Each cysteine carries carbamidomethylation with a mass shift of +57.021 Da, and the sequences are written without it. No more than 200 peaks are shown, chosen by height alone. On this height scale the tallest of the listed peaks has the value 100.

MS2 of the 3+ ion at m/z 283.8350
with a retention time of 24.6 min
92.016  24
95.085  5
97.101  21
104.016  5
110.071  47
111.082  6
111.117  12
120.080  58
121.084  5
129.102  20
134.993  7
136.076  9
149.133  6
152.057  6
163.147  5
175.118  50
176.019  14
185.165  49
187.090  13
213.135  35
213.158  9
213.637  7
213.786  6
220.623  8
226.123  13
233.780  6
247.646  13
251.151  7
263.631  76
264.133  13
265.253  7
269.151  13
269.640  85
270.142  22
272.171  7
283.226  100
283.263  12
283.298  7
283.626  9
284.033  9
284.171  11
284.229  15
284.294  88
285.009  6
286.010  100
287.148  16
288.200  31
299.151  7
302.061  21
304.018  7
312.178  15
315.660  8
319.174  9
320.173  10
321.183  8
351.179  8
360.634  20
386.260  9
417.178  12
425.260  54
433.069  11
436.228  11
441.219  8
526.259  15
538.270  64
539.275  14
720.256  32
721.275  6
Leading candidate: VIVPEHR
Probability: 99%
Calculated mass: 848.4868 Da
Mass error: -4.3 ppm
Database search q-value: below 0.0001
From protein: Purine nucleoside phosphorylase LACC1 (Lacc1, G3H846)
Measured neutral mass: 848.483 Da
What each peak is: {"175.12": "y1", "312.18": "y2", "441.22": "y3", "538.27": "y4", "269.64": "y4++", "319.17": "y5++", "213.16": "b2", "185.17": "a2", "110.07": "imm(H)", "270.14": "y4++ 13C", "539.28": "y4 13C"}

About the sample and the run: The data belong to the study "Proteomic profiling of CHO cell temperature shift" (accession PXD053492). Derived from Cricetulus griseus. Recorded for this sample: strain: CHO-K1 (monoclonal antibody producing); material: cells; medium: SFM-II; treatment: temperature shift to 31 °C. Enzyme used for proteolysis: trypsin. Instrument and fragmentation method: Orbitrap Eclipse, HCD.